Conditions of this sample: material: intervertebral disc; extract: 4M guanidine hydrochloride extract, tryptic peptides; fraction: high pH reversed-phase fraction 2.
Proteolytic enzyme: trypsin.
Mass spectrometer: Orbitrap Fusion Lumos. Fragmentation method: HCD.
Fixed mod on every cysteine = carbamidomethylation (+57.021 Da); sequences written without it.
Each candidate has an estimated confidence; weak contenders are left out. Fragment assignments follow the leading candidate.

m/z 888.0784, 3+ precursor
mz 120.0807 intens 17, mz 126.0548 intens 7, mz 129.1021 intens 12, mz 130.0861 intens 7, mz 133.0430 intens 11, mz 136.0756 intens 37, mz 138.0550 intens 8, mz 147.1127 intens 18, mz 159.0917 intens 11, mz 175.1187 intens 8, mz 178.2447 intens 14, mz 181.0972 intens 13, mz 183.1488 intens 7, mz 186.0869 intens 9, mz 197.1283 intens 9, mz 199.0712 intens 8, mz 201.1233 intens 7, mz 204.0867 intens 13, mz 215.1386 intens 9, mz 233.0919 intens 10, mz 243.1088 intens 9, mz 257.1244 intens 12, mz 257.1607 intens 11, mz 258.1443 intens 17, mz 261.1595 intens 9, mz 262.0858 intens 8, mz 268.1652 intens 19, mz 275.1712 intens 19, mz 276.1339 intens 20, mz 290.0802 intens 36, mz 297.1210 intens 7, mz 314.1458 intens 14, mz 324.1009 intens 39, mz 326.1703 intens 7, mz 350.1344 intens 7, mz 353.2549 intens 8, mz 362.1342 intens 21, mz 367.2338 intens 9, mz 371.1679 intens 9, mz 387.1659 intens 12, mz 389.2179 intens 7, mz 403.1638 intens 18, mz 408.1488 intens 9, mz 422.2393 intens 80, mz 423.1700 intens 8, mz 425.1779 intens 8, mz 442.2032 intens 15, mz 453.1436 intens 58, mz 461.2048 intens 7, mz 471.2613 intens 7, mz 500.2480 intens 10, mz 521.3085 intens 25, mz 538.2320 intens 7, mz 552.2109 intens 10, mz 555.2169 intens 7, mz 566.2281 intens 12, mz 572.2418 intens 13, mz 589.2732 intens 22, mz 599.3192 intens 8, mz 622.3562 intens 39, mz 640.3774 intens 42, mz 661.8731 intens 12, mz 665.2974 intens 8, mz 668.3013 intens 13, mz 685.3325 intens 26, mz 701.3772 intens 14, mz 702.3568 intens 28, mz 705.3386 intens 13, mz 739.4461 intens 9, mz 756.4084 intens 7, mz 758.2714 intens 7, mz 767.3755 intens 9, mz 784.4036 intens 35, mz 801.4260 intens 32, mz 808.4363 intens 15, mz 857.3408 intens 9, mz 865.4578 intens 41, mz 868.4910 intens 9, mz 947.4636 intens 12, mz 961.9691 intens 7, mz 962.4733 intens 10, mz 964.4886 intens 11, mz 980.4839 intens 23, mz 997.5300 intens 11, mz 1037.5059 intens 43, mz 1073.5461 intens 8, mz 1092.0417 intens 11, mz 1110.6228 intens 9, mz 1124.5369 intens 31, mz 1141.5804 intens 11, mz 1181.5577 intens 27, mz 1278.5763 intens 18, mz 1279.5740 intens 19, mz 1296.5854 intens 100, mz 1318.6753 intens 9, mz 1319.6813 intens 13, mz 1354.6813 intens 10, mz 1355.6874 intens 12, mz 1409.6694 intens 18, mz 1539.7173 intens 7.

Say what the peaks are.
147.1127 = y1 +K; 275.1712 = y2 +Q; 422.2393 = y3 +F; 521.3085 = y4 +V; 261.1595 = y4^2; 622.3562 = y5 +T; 808.4363 = y6 +W; 865.4578 = y7 +G; 980.4839 = y8 +N[+0.9840]; 1037.5059 = y9 +G; 1181.5577 = y11 +GS; 1296.5854 = y12 +D; 1409.6694 = y13 +I; 705.3386 = y13^2; 186.0869 = b2 +AN; 314.1458 = b3 +Q; 442.2032 = b4 +Q; 589.2732 = b5 +F; 702.3568 = b6 +L; 801.4260 = b7 +V; 964.4886 = b8 +Y; 129.1021 = y1-H2O; 130.0861 = y1-NH3; 257.1607 = y2-H2O; 258.1443 = y2-NH3; 962.4733 = y8-H2O; 1278.5763 = y12-H2O; 297.1210 = b3-NH3; 425.1779 = b4-NH3; 572.2418 = b5-NH3; 685.3325 = b6-NH3; 784.4036 = b7-NH3; 947.4636 = b8-NH3; 201.1233 = internal TV; 243.1088 = internal NQ; 257.1244 = internal QQ; 262.0858 = internal CE-CO; 276.1339 = internal QF; 290.0802 = internal CE; 324.1009 = internal YC; 371.1679 = internal NQQ; 389.2179 = internal QFL; 403.1638 = internal CEI; 423.1700 = internal VYC; 453.1436 = internal YCE; 552.2109 = internal VYCE; 566.2281 = internal YCEI; 120.0807 = F immonium; 133.0430 = C(cam) immonium; 136.0756 = Y immonium; 159.0917 = W immonium; 1279.5740 = y12-H2O M+1

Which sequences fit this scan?
ANQQFLVYCEIDGSGN[+0.9840]GWTVFQK
Match probability: 99%